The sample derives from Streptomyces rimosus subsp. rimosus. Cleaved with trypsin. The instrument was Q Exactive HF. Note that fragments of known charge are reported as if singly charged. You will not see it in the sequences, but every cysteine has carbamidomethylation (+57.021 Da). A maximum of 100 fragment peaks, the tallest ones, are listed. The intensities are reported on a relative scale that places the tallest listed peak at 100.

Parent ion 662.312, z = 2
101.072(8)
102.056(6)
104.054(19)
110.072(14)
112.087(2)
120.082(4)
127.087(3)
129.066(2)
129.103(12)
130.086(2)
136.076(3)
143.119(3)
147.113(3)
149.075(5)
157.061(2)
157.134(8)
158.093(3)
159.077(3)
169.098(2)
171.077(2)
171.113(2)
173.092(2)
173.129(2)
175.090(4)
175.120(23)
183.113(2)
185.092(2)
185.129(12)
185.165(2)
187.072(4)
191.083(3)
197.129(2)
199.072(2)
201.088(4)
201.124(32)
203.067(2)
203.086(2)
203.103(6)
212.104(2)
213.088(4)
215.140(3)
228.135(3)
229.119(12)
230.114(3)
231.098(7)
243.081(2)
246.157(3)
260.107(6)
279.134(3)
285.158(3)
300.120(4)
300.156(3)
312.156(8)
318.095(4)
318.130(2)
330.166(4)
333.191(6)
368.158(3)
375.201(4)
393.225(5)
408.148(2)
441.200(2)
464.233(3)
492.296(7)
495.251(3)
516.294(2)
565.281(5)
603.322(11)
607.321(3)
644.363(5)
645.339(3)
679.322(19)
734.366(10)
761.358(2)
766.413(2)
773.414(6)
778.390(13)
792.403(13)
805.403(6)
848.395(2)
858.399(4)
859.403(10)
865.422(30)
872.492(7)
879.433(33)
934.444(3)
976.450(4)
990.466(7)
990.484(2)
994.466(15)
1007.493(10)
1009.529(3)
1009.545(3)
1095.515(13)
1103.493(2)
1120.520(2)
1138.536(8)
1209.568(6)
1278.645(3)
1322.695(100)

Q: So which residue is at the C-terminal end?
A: Arginine (R)

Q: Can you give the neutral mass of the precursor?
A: Subtract 1.00728 from the m/z and multiply the result by 2: 1322.609 Da.

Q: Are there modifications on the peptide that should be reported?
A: No, there is none to report.

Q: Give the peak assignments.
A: 175.12 y1+, 333.19 y3+, 464.23 y4+, 565.28 y5+, 679.32 y6+, 778.39 y7+, 865.42 y8+, 994.47 y9+, 1095.52 y10+, 229.12 b2+, 330.17 b3+, 158.09 y1-NH3+, 761.36 y7-NH3+, 848.40 y8-NH3+, 976.45 y9-H2O+, 312.16 b3-H2O+, 441.20 b4-H2O+, 201.12 a2+, 300.12 internal-TES-H2O, 318.13 internal-TES, 102.06 imm. E, 104.05 imm. M, 112.09 imm. R-NH3

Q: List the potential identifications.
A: DLTESVNTMASR (99%)

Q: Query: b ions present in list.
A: b2 and b3.

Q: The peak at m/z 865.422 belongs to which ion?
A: The identity of the m/z 865.422 peak is y8+: the last 8 residues (SVNTMASR), charge 1+.